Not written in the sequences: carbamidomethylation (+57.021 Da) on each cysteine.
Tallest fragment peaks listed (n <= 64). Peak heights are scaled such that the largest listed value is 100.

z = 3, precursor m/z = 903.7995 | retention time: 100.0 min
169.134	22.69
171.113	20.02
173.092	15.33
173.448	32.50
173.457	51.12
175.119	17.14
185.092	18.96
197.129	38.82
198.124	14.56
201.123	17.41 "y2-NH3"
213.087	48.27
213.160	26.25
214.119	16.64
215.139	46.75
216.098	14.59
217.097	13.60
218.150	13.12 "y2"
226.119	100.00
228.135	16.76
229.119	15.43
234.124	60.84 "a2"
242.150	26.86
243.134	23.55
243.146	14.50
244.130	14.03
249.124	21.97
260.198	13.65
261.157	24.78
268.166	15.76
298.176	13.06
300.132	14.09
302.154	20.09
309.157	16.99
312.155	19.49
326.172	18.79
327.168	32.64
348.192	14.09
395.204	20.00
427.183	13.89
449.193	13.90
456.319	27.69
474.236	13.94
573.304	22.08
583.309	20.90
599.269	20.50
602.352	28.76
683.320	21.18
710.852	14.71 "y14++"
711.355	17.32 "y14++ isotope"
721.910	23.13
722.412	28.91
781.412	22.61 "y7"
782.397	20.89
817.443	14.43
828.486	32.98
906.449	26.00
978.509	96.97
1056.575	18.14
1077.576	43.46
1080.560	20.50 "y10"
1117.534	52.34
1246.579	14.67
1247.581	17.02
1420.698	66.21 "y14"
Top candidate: NFPQTFVIVN[+0.9840]KPGADGEIGYTELAK
Confidence in the match: 30%
Also possible: NFPQTFVIVNKPGADGEIGYTELAK isolated at M+1 (15%); N[+0.9840]FPQTFVIVNKPGADGEIGYTELAK (10%); something else (45%)
Observed mass: 2708.377 Da

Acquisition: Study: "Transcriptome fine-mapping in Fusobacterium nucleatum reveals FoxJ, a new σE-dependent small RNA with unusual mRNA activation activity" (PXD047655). Sample organism: Fusobacterium nucleatum subsp. nucleatum ATCC 23726. Sample details: strain: ATCC 23726; material: cells; genome: NZ_CP028109.1. For digestion, trypsin was used. Acquisition: HCD on Orbitrap Fusion.